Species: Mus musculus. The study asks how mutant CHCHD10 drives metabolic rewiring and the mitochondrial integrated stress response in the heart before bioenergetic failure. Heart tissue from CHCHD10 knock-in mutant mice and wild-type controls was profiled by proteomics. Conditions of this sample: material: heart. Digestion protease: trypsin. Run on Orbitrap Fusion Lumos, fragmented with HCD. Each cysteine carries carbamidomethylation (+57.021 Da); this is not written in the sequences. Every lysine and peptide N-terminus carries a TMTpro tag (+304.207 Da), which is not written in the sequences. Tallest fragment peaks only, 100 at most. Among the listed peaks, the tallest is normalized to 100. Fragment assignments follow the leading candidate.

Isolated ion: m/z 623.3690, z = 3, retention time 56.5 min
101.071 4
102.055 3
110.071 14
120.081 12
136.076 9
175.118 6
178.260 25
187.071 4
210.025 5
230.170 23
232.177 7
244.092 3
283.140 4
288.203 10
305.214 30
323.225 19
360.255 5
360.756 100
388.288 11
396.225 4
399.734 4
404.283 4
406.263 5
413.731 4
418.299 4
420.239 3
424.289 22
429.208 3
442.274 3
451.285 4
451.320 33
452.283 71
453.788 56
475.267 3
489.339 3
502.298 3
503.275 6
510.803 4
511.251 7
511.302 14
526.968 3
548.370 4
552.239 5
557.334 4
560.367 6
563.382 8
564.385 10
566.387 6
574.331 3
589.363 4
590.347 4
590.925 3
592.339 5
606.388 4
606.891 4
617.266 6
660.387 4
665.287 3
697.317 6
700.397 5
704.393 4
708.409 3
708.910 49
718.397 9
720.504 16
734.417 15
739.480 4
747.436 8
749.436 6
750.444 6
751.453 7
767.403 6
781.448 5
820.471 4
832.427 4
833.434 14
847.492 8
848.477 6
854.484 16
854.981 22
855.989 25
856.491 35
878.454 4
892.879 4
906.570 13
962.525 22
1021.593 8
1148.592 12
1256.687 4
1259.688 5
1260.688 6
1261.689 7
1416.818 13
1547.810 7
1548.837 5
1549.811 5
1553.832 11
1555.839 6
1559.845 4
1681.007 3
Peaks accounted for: 451.320 y1, 720.504 y3, 360.756 y3^2, 906.570 y5, 453.788 y5^2, 1021.593 y6, 511.302 y6^2, 660.387 y9^2, 1416.818 y10, 708.910 y10^2, 452.283 b1, 734.417 b4, 847.492 b5, 962.525 b6, 1148.592 b8, 502.298 y6-H2O^2, 424.289 a1, 187.071 internal-N[Deamidated]A, 283.140 internal-PGQ, 396.225 internal-PGQL, 511.251 internal-PGQLN[Deamidated], 101.071 imm. Q, 120.081 imm. F, 305.214 tag ion
Call: FPGQLN[Deamidated]ADLRK 99%
Mods: deamidation on N6 | Chemical formula: C72[13C]14H140N18[15N]4O23 | Calculated monoisotopic mass: 1867.0813 Da | Bond coverage: 7 of 10 | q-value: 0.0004 | Precursor neutral mass: 1867.085 Da